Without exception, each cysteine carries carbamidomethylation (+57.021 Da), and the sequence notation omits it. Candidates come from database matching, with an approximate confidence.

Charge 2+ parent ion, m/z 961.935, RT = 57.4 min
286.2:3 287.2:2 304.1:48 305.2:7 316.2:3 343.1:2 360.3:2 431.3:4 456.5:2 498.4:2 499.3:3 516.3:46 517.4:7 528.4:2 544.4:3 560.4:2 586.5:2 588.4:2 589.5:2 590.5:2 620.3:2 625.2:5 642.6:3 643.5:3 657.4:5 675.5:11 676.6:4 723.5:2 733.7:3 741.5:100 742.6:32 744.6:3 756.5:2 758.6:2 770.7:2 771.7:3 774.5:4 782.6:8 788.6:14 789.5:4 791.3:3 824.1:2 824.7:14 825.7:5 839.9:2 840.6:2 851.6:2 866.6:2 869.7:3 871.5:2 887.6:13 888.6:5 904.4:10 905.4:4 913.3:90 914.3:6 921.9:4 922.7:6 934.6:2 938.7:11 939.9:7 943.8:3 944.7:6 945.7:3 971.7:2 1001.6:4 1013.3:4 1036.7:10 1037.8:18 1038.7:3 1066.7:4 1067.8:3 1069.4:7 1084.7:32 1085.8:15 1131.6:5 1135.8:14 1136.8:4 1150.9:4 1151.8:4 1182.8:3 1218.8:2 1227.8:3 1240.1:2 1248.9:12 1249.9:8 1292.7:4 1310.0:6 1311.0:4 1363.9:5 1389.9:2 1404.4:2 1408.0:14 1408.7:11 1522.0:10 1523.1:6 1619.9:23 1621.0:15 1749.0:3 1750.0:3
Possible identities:
- MLDAEDIVNT[+79.9663]PKPDER, 0.99
Modifications: phosphorylation on T10
Theoretical neutral mass: 1921.8493 Da
Share of listed intensity explained: 82%
Bond coverage: 11 of 15
From protein: Alpha-actinin-2 (Actn2, Q9JI91)
Protein positions: 228-243
Neutral mass: 1921.855 Da
Residues whose order the peaks leave open: M1-D3, P11-K12, P13-D14
Assignments: 741.5: y6; 913.3: parent-H3PO4++; 304.1: y2; 516.3: y4; 742.6: y6 isotope; 1084.7: b10-H3PO4; 1619.9: b14; 1037.8: y9-H3PO4; 1085.8: b10-H3PO4 isotope; 1621.0: b14 isotope; 1408.0: b12; 824.7: y7-H3PO4; 1135.8: y9; 788.6: b7; 887.6: b8; 1248.9: y10; 938.7: y8-H3PO4; 675.5: b6; 904.4: y7-H2O; 1522.0: b14-H3PO4; 1036.7: y8; 782.6: y13++; 1249.9: y10 isotope; 517.4: y4 isotope; 922.7: y7; 1523.1: b14-H3PO4 isotope; 1310.0: b12-H3PO4; 825.7: y7-H3PO4 isotope; 625.2: y10++; 888.6: b8 isotope; 1363.9: y11; 657.4: b6-H2O; 1311.0: b12-H3PO4 isotope; 1136.8: y9 isotope; 1150.9: y10-H3PO4; 1001.6: b9; 676.6: b6 isotope; 431.3: b4; 789.5: b7 isotope; 905.4: y7-H2O isotope; 1182.8: b10; 1749.0: b15; 499.3: y4-NH3; 733.7: y13-H3PO4++; 1038.7: y9-H3PO4 isotope; 869.7: b8-H2O; 1750.0: b15 isotope; 791.3: y14-H3PO4++; 498.4: y4-H2O; 1389.9: b12-H2O; 360.3: b3; 770.7: b7-H2O; 560.4: b5

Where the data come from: The sample was sourced from Mus musculus. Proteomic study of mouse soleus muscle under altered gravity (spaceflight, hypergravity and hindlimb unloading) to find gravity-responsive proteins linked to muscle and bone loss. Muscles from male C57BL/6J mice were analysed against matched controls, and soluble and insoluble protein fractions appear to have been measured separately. Digestion of the proteins employed trypsin. The measurements used LTQ Orbitrap Elite as the mass spectrometer and CID for fragmentation. Expect fragment mass errors of up to 0.5 m/z.